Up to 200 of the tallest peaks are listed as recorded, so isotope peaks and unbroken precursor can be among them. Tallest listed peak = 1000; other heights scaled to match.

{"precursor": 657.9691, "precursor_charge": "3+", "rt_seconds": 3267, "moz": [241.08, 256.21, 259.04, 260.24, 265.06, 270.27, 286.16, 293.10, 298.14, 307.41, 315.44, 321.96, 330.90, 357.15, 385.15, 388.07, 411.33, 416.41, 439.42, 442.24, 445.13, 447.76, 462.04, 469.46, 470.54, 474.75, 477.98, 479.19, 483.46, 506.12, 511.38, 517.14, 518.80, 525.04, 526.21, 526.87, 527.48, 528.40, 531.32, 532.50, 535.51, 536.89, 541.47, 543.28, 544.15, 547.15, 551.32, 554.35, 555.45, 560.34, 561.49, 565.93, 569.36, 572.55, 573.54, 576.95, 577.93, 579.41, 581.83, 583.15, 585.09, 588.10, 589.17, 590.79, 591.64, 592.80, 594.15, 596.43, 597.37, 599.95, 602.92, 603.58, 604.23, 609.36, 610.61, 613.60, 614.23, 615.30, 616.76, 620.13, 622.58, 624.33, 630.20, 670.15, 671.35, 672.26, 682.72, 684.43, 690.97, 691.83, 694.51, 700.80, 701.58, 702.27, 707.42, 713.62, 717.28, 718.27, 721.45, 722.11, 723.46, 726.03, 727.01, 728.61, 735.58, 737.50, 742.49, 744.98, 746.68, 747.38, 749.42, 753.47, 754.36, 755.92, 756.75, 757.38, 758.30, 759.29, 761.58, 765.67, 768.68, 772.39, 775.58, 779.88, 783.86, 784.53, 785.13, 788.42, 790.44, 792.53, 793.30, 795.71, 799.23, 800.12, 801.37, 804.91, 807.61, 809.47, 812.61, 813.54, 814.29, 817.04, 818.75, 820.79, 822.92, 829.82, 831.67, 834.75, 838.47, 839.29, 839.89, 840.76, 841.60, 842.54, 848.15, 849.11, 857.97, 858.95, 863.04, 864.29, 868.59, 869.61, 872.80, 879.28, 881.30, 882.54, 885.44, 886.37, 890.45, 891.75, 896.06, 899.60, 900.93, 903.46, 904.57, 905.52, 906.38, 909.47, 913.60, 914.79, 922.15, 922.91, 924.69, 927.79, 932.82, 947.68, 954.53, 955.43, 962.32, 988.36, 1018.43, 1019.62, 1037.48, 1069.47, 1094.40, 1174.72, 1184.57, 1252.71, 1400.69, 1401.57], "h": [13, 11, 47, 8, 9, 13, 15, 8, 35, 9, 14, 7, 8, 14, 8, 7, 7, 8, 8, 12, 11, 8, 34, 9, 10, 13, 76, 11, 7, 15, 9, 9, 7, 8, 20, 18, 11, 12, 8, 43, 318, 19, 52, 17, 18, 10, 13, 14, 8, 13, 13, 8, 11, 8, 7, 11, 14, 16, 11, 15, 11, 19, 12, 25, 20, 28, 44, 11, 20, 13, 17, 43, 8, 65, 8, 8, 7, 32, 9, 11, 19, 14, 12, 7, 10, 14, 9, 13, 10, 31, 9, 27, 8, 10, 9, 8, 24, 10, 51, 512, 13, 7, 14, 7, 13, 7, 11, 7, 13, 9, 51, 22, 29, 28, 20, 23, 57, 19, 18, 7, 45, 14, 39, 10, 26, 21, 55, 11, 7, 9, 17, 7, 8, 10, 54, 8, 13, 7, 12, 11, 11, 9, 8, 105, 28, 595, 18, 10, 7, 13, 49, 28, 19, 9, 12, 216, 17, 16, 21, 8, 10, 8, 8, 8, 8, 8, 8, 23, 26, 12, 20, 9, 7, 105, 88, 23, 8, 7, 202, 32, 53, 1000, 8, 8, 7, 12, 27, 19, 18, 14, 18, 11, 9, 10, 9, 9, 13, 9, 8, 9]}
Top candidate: KWGSLSEDDRKTYEEE
Match confidence: 0.99
Other contenders: none close
Modified residues: none
Calculated mass: 1970.8858 Da
Mass error: -0.1 ppm
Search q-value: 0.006
Protein match: HMG box-containing protein C28F2.11 (SPBC28F2.11, Q9USU7)
Residues: 156-171
Precursor neutral mass: 1970.885 Da
Order not shown by the fragments: K1-W2, G3-S4, S6-E7, R10-Y13
Matched peaks:
- 829.82: y14++
- 535.51: y8++
- 903.46: b8
- 820.79: y14-H2O++ or y14-NH3++
- 477.98: y7++
- 259.04: y2-H2O
- 298.14: b2-NH3
- 592.80: y9++
- 954.53: y7
- 700.80: y11++
- 783.86: b13++
- 886.37: b8-NH3
- 757.38: y12++
- 955.43: y7 isotope

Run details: The sample derives from Schizosaccharomyces pombe OY26. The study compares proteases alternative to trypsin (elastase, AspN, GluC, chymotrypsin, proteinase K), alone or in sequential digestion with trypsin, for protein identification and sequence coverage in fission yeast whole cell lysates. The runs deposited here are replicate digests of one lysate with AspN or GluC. Sample details: strain: oy26; material: whole cell lysate; extract: in-gel digest with GluC. Proteins were digested with Glu-C. Fragmentation: CID; instrument: LTQ Orbitrap Elite. Fragment m/z values are accurate only to about 0.5.